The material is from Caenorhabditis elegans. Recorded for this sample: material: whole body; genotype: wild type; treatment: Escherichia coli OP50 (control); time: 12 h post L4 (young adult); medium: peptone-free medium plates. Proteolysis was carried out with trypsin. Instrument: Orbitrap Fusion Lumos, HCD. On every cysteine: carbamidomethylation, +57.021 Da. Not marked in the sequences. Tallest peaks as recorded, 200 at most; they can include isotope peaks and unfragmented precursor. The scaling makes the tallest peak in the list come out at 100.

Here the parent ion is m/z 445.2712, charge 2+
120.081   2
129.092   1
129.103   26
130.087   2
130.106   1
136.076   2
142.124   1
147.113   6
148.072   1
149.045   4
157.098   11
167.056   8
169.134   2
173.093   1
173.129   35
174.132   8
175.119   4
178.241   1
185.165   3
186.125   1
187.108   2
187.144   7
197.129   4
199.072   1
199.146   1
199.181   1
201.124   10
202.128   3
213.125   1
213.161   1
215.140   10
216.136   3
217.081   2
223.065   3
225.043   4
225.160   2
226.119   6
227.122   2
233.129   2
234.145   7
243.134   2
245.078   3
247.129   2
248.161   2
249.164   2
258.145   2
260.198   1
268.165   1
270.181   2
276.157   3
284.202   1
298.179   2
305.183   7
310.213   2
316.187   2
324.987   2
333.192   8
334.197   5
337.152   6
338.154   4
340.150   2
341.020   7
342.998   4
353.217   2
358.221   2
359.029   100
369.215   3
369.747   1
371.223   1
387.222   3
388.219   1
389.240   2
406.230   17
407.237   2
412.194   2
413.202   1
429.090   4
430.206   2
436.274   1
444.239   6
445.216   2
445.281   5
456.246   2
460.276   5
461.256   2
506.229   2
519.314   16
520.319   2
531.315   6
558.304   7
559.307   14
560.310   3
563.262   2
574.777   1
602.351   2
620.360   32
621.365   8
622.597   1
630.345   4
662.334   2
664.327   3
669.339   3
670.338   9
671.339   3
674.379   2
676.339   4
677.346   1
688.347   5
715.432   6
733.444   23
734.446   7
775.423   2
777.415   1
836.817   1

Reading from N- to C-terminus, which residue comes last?
K, that is, lysine.

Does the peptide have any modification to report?
No, there is none to report.

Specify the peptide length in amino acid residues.
It has 9 residues.

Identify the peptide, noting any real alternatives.
GVLTITASK
Estimated confidence: 99%

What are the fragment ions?
620.360  y6
129.103  a2
733.444  y7
406.230  y4
519.314  y5
157.098  b2
621.365  y6 13C
234.145  y2
734.446  y7 13C
305.183  y3
147.113  y1
715.432  y7-H2O
387.222  TITA internal
216.136  y2-H2O
130.087  y1-NH3
298.179  TIT-H2O internal
602.351  y6-H2O
270.181  b3
520.319  y5 13C
316.187  TIT internal
353.217  b4-H2O
407.237  y4 13C
358.221  y7-H2O++
130.106  a2 13C
388.219  y4-H2O

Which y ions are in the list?
y1, y2, y3, y4, y5, y6 and y7.